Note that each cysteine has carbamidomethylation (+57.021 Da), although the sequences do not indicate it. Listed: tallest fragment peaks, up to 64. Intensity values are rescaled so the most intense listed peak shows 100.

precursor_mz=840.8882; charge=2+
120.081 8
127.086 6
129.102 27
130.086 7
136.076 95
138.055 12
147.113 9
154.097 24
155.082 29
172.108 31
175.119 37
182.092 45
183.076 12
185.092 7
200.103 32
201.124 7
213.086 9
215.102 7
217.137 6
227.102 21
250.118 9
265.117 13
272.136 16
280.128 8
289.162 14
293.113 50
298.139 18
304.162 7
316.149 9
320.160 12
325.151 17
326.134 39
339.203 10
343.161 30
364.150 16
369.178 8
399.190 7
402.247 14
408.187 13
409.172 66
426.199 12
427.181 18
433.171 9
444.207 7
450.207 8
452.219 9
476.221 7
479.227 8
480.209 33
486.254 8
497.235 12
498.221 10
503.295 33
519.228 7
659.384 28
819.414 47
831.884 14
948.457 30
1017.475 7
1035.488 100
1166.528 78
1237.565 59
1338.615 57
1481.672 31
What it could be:
1. QAE(+14.02)TAMSECGVTLNR, probability 0.90
Calculated monoisotopic mass: 1679.7607 Da | Precursor error: +0.7 ppm | Bonds covered: 12 of 14 | Source protein: Serine hydroxymethyltransferase (glyA, Q73JA7) | Position in protein: 393-407 | Organism: Treponema denticola | Observed mass: 1679.762 Da
Peak labels: 175.12 [y1] | 289.16 [y2] | 402.25 [y3] | 503.30 [y4] | 659.38 [y6] | 819.41 [y7] | 948.46 [y8] | 1035.49 [y9] | 1166.53 [y10] | 1237.57 [y11] | 1338.62 [y12] | 1481.67 [y13] | 200.10 [b2] | 343.16 [b3] | 444.21 [b4] | 272.14 [y2-NH3] | 1017.48 [y9-H2O] | 182.09 [b2-H2O] | 183.08 [b2-NH3] | 325.15 [b3-H2O] | 326.13 [b3-NH3] | 426.20 [b4-H2O] | 427.18 [b4-NH3] | 497.24 [b5-H2O] | 498.22 [b5-NH3] | 172.11 [a2] | 831.88 [precursor-H2O^2] | 201.12 [internal VT] | 215.10 [internal AE(+14.02)] | 298.14 [internal AE(+14.02)T-H2O] | 316.15 [internal AE(+14.02)T]

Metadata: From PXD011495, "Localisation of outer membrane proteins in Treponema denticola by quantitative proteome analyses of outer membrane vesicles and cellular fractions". The sample material stems from Treponema denticola ATCC 35405. Sample conditions: strain: ATCC 35405. Enzyme used for proteolysis: trypsin. Tandem mass spectra were obtained on Q Exactive.